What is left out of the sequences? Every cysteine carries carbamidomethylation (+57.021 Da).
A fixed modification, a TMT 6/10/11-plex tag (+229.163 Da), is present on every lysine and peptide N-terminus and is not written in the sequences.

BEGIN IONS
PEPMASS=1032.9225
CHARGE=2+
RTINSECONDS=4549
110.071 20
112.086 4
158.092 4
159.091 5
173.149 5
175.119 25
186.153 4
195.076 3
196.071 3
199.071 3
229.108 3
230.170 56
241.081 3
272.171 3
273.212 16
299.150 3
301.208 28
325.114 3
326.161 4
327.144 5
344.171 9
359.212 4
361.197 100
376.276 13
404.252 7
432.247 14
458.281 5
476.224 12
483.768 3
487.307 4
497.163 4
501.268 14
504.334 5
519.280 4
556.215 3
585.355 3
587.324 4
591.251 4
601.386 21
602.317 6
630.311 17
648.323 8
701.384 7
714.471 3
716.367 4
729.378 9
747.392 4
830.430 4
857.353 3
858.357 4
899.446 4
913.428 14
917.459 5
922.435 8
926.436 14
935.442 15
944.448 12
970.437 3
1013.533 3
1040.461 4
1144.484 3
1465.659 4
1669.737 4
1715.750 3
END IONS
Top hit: AMSEVT[+79.9663]S[+79.9663]LHEDDWR
Confidence: almost certain, 98%
Mods: phosphorylation on T6 and phosphorylation on S7 | Molecular formula: C78[13C]4H128N21[15N]O34P2S | Share of listed intensity explained: 63% | Source protein: Lipolysis-stimulated lipoprotein receptor (LSR, Q86X29) | Protein's organism: Homo sapiens | Measured neutral mass: 2063.830 Da
Peaks accounted for: 361.197 y2 | 230.170 intact tag | 301.208 b1 | 175.119 y1 | 110.071 imm H | 630.311 b4-H2O | 273.212 a1 | 432.247 b2 | 501.268 b3-H2O | 476.224 y3 | 344.171 y2-NH3 | 729.378 b5-H2O | 648.323 b4 | 404.252 a2 | 159.091 imm W | 747.392 b5 | 830.430 b6-H3PO4 | 497.163 internal-SEVT[+79.9663] | 158.092 y1-NH3 | 112.086 imm R-NH3 | 591.251 y4 | 519.280 b3 | 857.353 y6 | 970.437 y7

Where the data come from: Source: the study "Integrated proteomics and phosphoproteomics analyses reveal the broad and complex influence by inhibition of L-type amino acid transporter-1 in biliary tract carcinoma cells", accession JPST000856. Source organism: Homo sapiens. Sample details: strain: KKU-055; material: biliary tract cancer cells; extract: IMAC phosphopeptide enrichment. Proteolytic enzyme: trypsin. MS used: Q Exactive.